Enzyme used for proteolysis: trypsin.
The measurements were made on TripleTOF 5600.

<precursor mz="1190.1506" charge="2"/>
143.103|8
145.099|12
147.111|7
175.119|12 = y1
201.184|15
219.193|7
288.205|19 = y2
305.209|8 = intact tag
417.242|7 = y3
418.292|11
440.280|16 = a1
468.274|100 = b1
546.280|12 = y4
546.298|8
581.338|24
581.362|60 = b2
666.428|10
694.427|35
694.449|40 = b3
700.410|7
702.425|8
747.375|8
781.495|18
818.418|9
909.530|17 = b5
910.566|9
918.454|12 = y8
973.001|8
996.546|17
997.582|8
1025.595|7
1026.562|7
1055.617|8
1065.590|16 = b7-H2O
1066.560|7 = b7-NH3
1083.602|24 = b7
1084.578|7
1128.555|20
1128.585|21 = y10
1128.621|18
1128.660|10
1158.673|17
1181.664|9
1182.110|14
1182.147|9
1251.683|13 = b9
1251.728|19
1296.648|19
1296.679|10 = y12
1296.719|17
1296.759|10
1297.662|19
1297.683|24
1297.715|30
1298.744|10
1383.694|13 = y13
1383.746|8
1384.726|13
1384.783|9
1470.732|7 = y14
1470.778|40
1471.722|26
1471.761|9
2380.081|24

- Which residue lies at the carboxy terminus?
  That is arginine (R).

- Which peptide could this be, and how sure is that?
  * [iTRAQ8plex]-YLLSQSSPAPLTAAEEELR (99%)

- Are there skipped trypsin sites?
  No.